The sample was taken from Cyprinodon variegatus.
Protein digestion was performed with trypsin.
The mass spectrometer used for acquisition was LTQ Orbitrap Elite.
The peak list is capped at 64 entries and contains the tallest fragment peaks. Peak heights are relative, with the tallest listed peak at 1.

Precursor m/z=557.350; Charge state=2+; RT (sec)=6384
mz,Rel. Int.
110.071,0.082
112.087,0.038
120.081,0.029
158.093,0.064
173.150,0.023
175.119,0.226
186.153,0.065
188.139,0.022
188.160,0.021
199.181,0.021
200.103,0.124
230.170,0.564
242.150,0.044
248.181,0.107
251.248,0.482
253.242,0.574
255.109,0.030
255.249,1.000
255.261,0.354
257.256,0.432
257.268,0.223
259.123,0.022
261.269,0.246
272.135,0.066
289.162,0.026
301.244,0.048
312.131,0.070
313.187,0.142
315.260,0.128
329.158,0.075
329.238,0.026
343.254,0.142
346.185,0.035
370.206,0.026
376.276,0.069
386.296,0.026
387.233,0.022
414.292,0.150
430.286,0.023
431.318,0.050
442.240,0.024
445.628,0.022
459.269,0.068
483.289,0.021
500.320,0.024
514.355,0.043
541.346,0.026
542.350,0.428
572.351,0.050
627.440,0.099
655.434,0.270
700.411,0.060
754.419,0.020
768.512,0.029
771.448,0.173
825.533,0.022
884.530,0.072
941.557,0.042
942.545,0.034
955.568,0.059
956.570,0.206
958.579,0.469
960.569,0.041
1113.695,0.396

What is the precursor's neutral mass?
The expression (m/z − 1.00728) × 2 evaluates to 1112.685 Da.

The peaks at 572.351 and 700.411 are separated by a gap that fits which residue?
They sit 128.060 apart, and that matches glutamine (Q) (residue mass 128.059).

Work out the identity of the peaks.
| m/z | ion |
|---|---|
| 175.119 | y1 |
| 289.162 | y2 |
| 346.185 | y3 |
| 459.269 | y4 |
| 572.351 | y5 |
| 700.411 | y6 |
| 771.448 | y7 |
| 343.254 | b1 |
| 414.292 | b2 |
| 542.350 | b3 |
| 655.434 | b4 |
| 768.512 | b5 |
| 825.533 | b6 |
| 158.093 | y1-NH3 |
| 272.135 | y2-NH3 |
| 329.158 | y3-NH3 |
| 442.240 | y4-NH3 |
| 754.419 | y7-NH3 |
| 315.260 | a1 |
| 386.296 | a2 |
| 514.355 | a3 |
| 627.440 | a4 |
| 1113.695 | precursor |
| 313.187 | internal AQL |
| 112.087 | immonium R-NH3 |
| 230.170 | intact tag |

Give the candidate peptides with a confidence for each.
[+229.1629]-LAQLIGNR
Assignment confidence: very high, 99%
Runners-up: none close